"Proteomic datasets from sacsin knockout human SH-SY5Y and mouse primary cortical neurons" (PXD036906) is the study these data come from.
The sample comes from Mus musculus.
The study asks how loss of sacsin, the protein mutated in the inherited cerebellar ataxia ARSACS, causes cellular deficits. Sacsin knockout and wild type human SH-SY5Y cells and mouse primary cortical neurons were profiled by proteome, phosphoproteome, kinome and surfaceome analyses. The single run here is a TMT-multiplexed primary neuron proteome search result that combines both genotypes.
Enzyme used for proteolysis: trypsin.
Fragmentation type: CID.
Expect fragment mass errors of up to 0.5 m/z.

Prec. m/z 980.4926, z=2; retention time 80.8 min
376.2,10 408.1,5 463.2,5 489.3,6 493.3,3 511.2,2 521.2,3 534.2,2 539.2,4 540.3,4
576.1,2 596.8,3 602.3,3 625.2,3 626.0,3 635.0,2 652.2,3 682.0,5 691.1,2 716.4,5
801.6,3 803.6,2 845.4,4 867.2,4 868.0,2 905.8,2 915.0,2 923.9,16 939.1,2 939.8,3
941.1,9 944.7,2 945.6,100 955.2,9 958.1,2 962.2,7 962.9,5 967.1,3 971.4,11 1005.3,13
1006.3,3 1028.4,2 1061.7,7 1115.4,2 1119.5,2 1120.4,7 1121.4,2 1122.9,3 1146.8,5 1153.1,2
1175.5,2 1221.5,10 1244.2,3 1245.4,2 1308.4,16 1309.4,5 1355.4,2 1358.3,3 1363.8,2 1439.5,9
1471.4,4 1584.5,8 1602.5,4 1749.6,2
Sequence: IPFYMSTDC[Carbamidomethyl]ENLLK[TMT6plex] [high]
Monoisotopic mass: 1958.9685 Da
Precursor mass error: +1.1 ppm
Backbone bonds with an ion: 13 of 13
Measured neutral mass: 1958.971 Da
Peak labels:
376.2,10(y1) 408.1,5(?) 463.2,5(?) 489.3,6(y2) 493.3,3(a4) 511.2,2(?) 521.2,3(b4) 534.2,2(?) 539.2,4(?) 540.3,4(?)
576.1,2(?) 596.8,3(?) 602.3,3(y3) 625.2,3(?) 626.0,3(?) 635.0,2(?) 652.2,3(b5) 682.0,5(?) 691.1,2(?) 716.4,5(y4)
801.6,3(?) 803.6,2(?) 845.4,4(y5) 867.2,4(?) 868.0,2(?) 905.8,2(?) 915.0,2(?) 923.9,16(y13^2) 939.1,2(?) 939.8,3(?)
941.1,9(?) 944.7,2(?) 945.6,100(?) 955.2,9(b8) 958.1,2(?) 962.2,7(?) 962.9,5(?) 967.1,3(?) 971.4,11(precursor-H2O^2) 1005.3,13(y6)
1006.3,3(y6 iso1) 1028.4,2(?) 1061.7,7(?) 1115.4,2(b9) 1119.5,2(?) 1120.4,7(y7) 1121.4,2(y7 iso1) 1122.9,3(?) 1146.8,5(?) 1153.1,2(?)
1175.5,2(?) 1221.5,10(y8) 1244.2,3(?) 1245.4,2(?) 1308.4,16(y9) 1309.4,5(y9 iso1) 1355.4,2(?) 1358.3,3(b11) 1363.8,2(?) 1439.5,9(y10)
1471.4,4(b12) 1584.5,8(b13) 1602.5,4(y11) 1749.6,2(y12)